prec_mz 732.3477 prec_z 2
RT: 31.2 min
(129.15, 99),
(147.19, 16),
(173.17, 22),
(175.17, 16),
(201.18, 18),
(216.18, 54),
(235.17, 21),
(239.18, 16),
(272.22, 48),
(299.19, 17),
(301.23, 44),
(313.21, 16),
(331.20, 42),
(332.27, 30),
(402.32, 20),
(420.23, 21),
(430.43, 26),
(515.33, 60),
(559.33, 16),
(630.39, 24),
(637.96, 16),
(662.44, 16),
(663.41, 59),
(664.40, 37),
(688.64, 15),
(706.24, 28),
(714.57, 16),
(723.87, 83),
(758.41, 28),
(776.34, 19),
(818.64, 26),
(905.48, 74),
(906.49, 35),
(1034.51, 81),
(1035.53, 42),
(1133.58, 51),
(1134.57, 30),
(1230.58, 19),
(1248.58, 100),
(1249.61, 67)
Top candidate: SKDVEFQDGWPR
Assignment confidence: 99%
Monoisotopic mass: 1462.6841 Da
Mass error: -2.2 ppm
Matched intensity: 60%
Backbone bonds with an ion: 9 of 11
From protein: Signal-induced proliferation-associated 1-like protein 3 (Sipa1l3, G3X9J0)
Location: 140-151
Species: Mus musculus
Stretches of unproven order: S1-K2, G9-W10
Annotation: 175.17 is y1, 216.18 is b2, 272.22 is y2, 313.21 is b3-H2O, 331.20 is b3, 402.32 is a4, 430.43 is b4, 515.33 is y4, 559.33 is b5, 630.39 is y5, 706.24 is b6, 758.41 is y6, 905.48 is y7, 906.49 is y7 isotope, 1034.51 is y8, 1035.53 is y8 isotope, 1133.58 is y9, 1134.57 is y9 isotope, 1230.58 is y10-H2O, 1248.58 is y10, 1249.61 is y10 isotope

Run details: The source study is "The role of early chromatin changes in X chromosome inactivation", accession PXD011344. Organism(s): Mus musculus. Sample details: strain: TX1072 female embryonic stem cell line or derived clone; material: embryonic stem cell nuclear extract; extract: anti-FLAG immunoprecipitation, on-bead digest. Enzyme used for proteolysis: trypsin. The mass spectrometer used was Orbitrap Fusion, with HCD as the fragmentation method. Fragment m/z values are accurate only to about 0.5.